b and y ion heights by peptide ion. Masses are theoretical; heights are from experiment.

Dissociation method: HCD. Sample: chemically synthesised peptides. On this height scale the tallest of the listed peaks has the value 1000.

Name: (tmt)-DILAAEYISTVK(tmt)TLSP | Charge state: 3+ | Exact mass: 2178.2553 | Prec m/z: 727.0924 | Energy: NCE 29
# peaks
116.0706(230) y1,203.1026(340) y2,642.4024(160) b4,713.4395(190) b5,774.4922(180) y5,842.4821(1000) b6,882.0214(400) b12^2,932.5452(280) b13^2
989.0873(320) b14^2,1005.5454(680) b7,1032.6033(270) b15^2,1061.6404(70) y8,1118.6295(100) b8
//

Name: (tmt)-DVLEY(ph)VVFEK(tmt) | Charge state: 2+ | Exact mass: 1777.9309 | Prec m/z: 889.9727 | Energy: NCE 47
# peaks
345.1971(1000) b1,376.2757(210) y1,444.2656(420) b2,505.3183(100) y2,557.3496(220) b3,652.3867(100) y3,686.3922(350) b4,751.4551(60) y4
929.4219(130) b5,1028.4904(30) b6
//

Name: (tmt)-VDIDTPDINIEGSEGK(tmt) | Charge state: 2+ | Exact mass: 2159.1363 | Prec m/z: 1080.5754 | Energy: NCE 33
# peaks
329.2386(230) b1,376.2757(110) y1,433.2972(380) y2,444.2656(700) b2,557.3496(160) b3,562.3398(100) y3,649.3718(90) y4,672.3766(1000) b4
694.3669(10) y11^2,706.3933(350) y5,773.4243(330) b5,835.4359(190) y6,948.5200(80) y7,985.5040(250) b7,1062.5629(160) y8,1098.5880(70) b8
1175.6470(160) y9,1212.6310(60) b9,1290.6738(20) y10,1325.7150(30) b10,1387.7267(160) y11,1454.7576(40) b11,1488.7743(90) y12,1603.8013(20) y13
1716.8854(20) y14
//

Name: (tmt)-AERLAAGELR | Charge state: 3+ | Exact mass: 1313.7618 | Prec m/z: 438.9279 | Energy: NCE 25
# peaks
175.1190(160) y1,288.2030(680) y2,293.6791(140) b3^2,350.2212(30) b4^2,430.2499(70) b2,443.2669(50) y8^2,449.7690(50) b7^2,474.2671(110) y4
514.2903(1000) b8^2,545.3042(80) y5,570.8323(110) b9^2,616.3413(80) y6,729.4254(60) y7
//

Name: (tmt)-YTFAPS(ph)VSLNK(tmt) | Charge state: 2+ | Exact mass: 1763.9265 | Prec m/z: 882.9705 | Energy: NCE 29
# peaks
376.2757(270) y1,393.2336(360) b1,490.3187(190) y2,494.2812(270) b2,527.2808(30) y7^2,603.4027(100) y3,641.3496(450) b3,690.4348(210) y4
712.3867(1000) b4,789.5032(230) y5,1053.5543(130) y7,1124.5914(20) y8
//

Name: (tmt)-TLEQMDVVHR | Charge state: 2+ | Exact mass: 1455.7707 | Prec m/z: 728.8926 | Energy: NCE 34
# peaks
175.1190(1000) y1,312.1779(150) y2,331.2179(350) b1,411.2463(100) y3,444.3019(170) b2,510.3147(760) y4,573.3445(370) b3,641.8368(80) b9^2
701.4031(240) b4,884.4407(190) y7,947.4705(790) b6,1013.4833(120) y8,1046.5389(250) b7,1126.5674(150) y9,1145.6074(260) b8,1282.6663(170) b9
//

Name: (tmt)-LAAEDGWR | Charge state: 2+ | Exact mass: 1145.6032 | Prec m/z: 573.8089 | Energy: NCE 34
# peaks
175.1190(250) y1,343.2543(180) b1,361.1983(30) y2,414.2914(120) b2,418.2197(1000) y3,485.3285(110) b3,533.2466(190) y4,614.3711(220) b4
662.2892(20) y5,729.3980(650) b5,733.3264(50) y6,786.4195(200) b6,804.3635(180) y7,972.4988(80) b7
//

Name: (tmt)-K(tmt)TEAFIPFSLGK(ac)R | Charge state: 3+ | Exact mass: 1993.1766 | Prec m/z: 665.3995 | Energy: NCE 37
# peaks
175.1190(130) y1,294.2177(40) b1^2,344.7415(50) b2^2,402.2459(40) y3,409.2628(350) b3^2,423.7452(120) y7^2,444.7814(510) b4^2,515.3300(60) y4
518.3156(1000) b5^2,574.8576(440) b6^2,587.4281(30) b1,602.3621(200) y5,623.3840(20) b7^2,696.9182(40) b8^2,749.4304(170) y6,817.5184(40) b3
846.4832(940) y7,888.5555(120) b4,910.5397(30) b12^2,959.5673(60) y8,1035.6239(150) b5,1106.6357(40) y9,1148.7080(100) b6,1177.6729(40) y10
//

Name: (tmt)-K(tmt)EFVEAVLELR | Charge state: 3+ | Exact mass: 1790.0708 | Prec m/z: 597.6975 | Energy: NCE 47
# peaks
175.1190(810) y1,288.2030(810) y2,294.2177(90) b1^2,358.7390(530) b2^2,417.2456(60) y3,432.2732(360) b3^2,481.8074(280) b4^2,530.3297(90) y4
546.3287(1000) b5^2,581.8472(540) b6^2,587.4281(40) b1,629.3981(60) y5,631.3815(100) b7^2,700.4352(170) y6,716.4707(40) b2,829.4778(80) y7
863.5391(40) b3,928.5462(50) y8,962.6075(30) b4,1075.6146(50) y9,1091.6501(60) b5,1162.6873(40) b6,1204.6572(40) y10,1261.7556(10) b7
//

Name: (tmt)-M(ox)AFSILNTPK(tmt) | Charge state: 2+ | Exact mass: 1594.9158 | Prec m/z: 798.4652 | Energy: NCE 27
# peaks
376.2757(178) y1,377.2056(289) b1,448.2427(178) b2,473.3285(1000) y2,574.3762(267) y3,595.3112(156) b3,682.3431(67) b4,688.4191(333) y4
795.4272(200) b5,801.5032(355) y5,908.5113(111) b6,914.5872(89) y6,1001.6193(133) y7,1022.5542(44) b7,1123.6019(89) b8,1148.6876(44) y8
1219.7247(67) y9
//

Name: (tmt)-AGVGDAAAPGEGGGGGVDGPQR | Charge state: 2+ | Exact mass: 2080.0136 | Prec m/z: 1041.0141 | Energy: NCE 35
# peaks
175.1190(70) y1,301.2073(80) b1,358.2288(110) b2,400.2303(30) y3,457.2518(1000) y4,514.3187(40) b4,572.2787(20) y5,620.2892(10) y14^2
629.3456(400) b5,700.3827(160) b6,771.4199(280) b7,785.3900(10) y8,842.4570(300) b8,899.4330(20) y10,956.4544(100) y11,996.5312(20) b10
1085.4971(10) y12,1125.5737(40) b11,1142.5184(20) y13,1239.5713(270) y14,1310.6084(80) y15,1381.6455(50) y16,1410.6810(10) b16,1452.6826(190) y17
1567.7096(10) y18,1624.7310(130) y19,1780.8209(30) y21
//